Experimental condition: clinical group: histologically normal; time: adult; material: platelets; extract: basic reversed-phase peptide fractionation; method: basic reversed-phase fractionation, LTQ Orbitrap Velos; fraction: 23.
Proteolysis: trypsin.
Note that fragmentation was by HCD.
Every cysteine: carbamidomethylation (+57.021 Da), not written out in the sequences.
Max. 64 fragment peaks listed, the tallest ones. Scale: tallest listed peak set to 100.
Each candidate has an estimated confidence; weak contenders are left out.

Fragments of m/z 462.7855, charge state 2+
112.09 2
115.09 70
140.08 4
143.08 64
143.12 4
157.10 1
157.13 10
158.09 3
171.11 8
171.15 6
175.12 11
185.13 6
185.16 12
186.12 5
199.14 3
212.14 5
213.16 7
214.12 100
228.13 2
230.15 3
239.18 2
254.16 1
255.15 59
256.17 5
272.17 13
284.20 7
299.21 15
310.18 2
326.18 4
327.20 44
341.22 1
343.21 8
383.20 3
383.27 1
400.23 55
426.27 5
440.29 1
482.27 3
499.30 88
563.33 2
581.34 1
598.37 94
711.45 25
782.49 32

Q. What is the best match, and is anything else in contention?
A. (carb)-VAIVVGAPR [secure, 99%]

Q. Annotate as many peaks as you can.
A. R-NH3 immonium (112.09); a1 (115.09); b1 (143.08); internal-VG (157.10); internal-AI-CO (157.13); y1-NH3 (158.09); internal-VV-CO (171.15); y1 (175.12); internal-AI (185.13); internal-IV-CO (185.16); a2 (186.12); internal-VV (199.14); internal-IV (213.16); b2 (214.12); internal-VGA (228.13); y2-H2O (254.16); y2-NH3 (255.15); internal-VVG (256.17); y2 (272.17); internal-AIV (284.20); a3 (299.21); y3-NH3 (326.18); b3 (327.20); y3 (343.21); y4-NH3 (383.20); internal-AIVV (383.27); y4 (400.23); b4 (426.27); y5-NH3 (482.27); y5 (499.30); y6-NH3 (581.34); y6 (598.37); y7 (711.45); y8 (782.49)

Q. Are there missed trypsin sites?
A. None present.